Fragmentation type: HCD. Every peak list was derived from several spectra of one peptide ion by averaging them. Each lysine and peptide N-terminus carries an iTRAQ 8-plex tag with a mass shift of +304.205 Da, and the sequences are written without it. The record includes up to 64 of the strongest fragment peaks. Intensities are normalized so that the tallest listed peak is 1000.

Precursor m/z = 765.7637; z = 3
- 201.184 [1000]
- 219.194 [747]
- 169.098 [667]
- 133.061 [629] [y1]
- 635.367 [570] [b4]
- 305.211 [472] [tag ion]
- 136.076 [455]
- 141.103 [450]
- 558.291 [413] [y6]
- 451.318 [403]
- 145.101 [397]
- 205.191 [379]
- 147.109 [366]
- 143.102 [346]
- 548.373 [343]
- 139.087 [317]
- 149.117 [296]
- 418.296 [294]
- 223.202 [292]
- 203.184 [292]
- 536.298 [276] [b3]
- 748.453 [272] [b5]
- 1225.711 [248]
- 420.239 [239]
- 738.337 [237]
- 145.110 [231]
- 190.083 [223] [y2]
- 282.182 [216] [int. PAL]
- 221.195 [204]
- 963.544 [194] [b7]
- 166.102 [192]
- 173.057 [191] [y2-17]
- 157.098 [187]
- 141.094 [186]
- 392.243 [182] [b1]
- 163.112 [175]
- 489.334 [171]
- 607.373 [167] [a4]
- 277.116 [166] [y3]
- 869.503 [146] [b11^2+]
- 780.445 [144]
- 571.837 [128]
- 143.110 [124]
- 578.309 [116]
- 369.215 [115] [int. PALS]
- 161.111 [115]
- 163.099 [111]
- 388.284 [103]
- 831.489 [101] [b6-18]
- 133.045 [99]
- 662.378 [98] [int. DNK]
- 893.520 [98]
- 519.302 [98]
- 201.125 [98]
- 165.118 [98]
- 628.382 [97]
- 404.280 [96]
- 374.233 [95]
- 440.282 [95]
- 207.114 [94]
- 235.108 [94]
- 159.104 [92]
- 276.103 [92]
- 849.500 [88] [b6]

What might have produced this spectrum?
SSGVLTNIDNKPALSGN
Conf.: secure

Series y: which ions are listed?
y1, y2, y3 and y6.